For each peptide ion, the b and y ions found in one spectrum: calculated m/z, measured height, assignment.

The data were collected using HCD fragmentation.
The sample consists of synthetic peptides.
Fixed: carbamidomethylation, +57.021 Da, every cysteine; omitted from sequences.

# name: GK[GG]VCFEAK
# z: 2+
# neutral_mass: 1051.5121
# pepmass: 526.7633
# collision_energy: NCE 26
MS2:
753.360   100 = y6
654.292   40 = y5
498.253   38 = y7++
300.167   25 = b2
218.150   18 = y2
494.261   15 = y4
399.235   13 = b3
147.113   10 = y1
835.377   10 = b6
906.414   8 = b7
347.193   5 = y3
559.266   3 = b4

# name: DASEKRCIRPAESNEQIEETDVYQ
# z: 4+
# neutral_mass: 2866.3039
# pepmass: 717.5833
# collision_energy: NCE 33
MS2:
147.076   100 = y1
310.140   47 = y2
936.437   38 = b16++
872.408   23 = b15++
1230.059   19 = b21++
807.886   16 = b14++
581.941   15 = b15+++
624.627   15 = b16+++
992.979   14 = b17++
1057.500   11 = b18++
625.283   8 = y5
707.349   5 = b12++
1122.021   4 = b19++
187.071   3 = b2
662.322   3 = b17+++
705.336   3 = b18+++
750.865   3 = b13++
538.927   2 = b14+++
558.783   2 = b9++
687.342   2 = b6
820.375   2 = b21+++
1172.545   2 = b20++
748.350   1 = b19+++
1279.593   1 = b22++

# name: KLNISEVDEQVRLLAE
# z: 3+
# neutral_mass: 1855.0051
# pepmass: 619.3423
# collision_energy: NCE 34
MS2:
148.060   100 = y1
219.098   57 = y2
706.381   30 = b12++
762.923   27 = b13++
685.388   19 = b6
700.435   19 = y6
819.465   19 = b14++
601.367   18 = y5
469.313   13 = b4
899.483   11 = b8
828.494   10 = y7
854.983   9 = b15++
784.456   8 = b7
356.229   6 = b3
242.186   5 = b2
1072.563   5 = y9
556.345   4 = b5
957.536   4 = y8
1028.526   3 = b9
332.182   1 = y3
1156.584   1 = b10
1171.632   1 = y10

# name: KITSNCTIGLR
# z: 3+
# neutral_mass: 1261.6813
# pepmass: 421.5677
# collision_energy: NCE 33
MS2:
345.224   100 = y3
458.309   76 = y4
559.356   30 = y5
175.119   28 = y1
343.234   9 = b3
544.309   7 = b5
242.186   6 = b2
288.203   6 = y2
430.266   6 = b4
272.658   5 = b5++
719.387   5 = y6
704.340   4 = b6
805.387   3 = b7
229.658   2 = y4++
352.673   2 = b6++
360.197   1 = y6++

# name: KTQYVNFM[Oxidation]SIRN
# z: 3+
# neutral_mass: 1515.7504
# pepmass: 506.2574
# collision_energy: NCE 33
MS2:
489.278   100 = y4
636.313   39 = y5
521.272   33 = b4
734.383   24 = b6
620.340   20 = b5
289.162   17 = y2
402.246   16 = y3
392.195   14 = y6++
783.382   11 = y6
881.452   11 = b7
358.208   10 = b3
133.061   9 = y1
897.425   6 = y7
310.674   5 = b5++
318.660   5 = y5++
441.229   5 = b7++
230.150   4 = b2
367.695   2 = b6++
245.143   1 = y4++